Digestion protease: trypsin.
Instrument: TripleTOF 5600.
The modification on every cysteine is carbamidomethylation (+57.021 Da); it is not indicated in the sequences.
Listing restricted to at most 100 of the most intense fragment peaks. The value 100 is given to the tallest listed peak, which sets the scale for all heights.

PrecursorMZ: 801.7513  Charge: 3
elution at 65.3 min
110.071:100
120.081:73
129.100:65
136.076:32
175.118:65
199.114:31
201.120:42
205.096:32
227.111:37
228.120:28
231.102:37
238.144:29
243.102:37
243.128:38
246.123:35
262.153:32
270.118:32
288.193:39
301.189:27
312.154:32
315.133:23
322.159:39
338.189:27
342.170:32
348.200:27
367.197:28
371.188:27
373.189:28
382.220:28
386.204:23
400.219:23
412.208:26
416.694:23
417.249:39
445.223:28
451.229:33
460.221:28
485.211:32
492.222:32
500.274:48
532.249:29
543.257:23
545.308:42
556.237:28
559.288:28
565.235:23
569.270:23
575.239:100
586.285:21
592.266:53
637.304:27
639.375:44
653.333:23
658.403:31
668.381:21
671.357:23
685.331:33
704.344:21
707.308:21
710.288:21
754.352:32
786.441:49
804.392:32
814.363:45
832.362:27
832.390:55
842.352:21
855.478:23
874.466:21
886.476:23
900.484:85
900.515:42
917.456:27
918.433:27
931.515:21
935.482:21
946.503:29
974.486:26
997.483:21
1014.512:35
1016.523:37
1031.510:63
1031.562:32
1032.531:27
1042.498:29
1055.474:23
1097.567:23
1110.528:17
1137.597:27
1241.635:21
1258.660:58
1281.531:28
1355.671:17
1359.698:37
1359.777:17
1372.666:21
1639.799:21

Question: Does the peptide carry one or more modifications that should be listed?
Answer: No, none to report.

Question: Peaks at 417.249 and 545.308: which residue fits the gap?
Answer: It works out to 128.059, which fits glutamine (Q) (residue mass 128.059).

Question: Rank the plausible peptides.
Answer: SRESDKELVTNLMNQIQELR (99%)

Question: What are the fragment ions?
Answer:
mz,ion
175.118,y1
227.111,b2-NH3
373.189,b3
400.219,y3-NH3
416.694,b7 2+
417.249,y3
460.221,b4
545.308,y4
575.239,b5
671.357,y11-H2O 2+
685.331,b6-H2O
786.441,y6
814.363,b7-H2O
832.390,b7
900.484,y7
1014.512,y8-NH3
1031.510,y8
1241.635,b11-H2O
1258.660,y10
1355.671,b12-NH3
1359.698,y11

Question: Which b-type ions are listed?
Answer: b3, b4, b5 and b7.

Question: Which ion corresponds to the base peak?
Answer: The m/z 575.239 peak is b5, meaning the first 5 residues (SRESD), charge 1+.